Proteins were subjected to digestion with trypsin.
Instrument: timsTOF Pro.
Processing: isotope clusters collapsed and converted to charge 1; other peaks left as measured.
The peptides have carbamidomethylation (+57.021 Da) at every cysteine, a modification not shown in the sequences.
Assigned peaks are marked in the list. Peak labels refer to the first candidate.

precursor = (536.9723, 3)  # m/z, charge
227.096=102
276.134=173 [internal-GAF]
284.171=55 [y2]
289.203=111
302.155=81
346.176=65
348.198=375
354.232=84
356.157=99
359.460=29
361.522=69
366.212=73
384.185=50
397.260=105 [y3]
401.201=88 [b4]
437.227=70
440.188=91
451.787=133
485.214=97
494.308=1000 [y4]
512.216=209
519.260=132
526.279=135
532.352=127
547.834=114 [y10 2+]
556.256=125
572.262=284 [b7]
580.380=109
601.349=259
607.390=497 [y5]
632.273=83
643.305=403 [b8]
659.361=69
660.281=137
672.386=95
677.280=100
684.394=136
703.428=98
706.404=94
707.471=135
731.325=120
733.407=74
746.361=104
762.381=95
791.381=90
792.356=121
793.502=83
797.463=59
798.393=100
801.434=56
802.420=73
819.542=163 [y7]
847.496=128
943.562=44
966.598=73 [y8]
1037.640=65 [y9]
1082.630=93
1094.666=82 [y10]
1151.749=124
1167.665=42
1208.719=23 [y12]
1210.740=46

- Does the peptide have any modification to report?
  No, none.

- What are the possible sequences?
  * IEASGGGAFLVLPLHK	99%

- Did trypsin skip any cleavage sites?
  Missed cleavages: none.